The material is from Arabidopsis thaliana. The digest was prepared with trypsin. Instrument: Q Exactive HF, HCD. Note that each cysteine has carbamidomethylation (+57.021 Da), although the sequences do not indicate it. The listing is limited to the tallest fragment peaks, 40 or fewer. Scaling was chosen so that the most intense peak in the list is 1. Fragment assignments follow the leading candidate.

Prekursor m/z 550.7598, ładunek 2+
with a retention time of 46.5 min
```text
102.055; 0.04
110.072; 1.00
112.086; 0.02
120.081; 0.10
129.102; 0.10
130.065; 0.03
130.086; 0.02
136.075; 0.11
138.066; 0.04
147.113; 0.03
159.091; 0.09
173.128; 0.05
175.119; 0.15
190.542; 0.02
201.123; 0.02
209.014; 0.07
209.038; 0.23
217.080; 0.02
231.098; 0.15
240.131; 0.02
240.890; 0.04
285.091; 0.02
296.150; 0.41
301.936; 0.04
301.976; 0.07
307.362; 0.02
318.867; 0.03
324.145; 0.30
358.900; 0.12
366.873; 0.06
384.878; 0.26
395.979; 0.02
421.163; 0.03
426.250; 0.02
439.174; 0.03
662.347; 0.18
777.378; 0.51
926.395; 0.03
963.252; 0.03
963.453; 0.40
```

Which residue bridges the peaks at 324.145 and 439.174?
Gap of 115.029 observed, consistent with residue mass 115.027 for aspartate (D).

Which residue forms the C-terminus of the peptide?
R, that is, arginine.

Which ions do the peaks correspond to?
175.12  y1+
662.35  y6+
777.38  y7+
963.45  y8+
324.15  b2+
439.17  b3+
926.40  b8+
421.16  b3-H2O+
296.15  a2+
102.06  Imm-E
110.07  Imm-H
112.09  Imm-R-NH3
159.09  Imm-W

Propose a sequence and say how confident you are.
HWDITSGER
Confidence in the match: confident, 98%

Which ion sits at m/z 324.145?
The peak at m/z 324.145 is b2+: the first 2 residues (HW), charge 1+.

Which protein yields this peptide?
tRNA-dihydrouridine(47) synthase [NAD(P)(+)]-like (At4g38890, Q9T0J6), residues 574 to 582; the same sequence is also encoded elsewhere (other genes: 3).

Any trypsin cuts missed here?
No missed cleavages.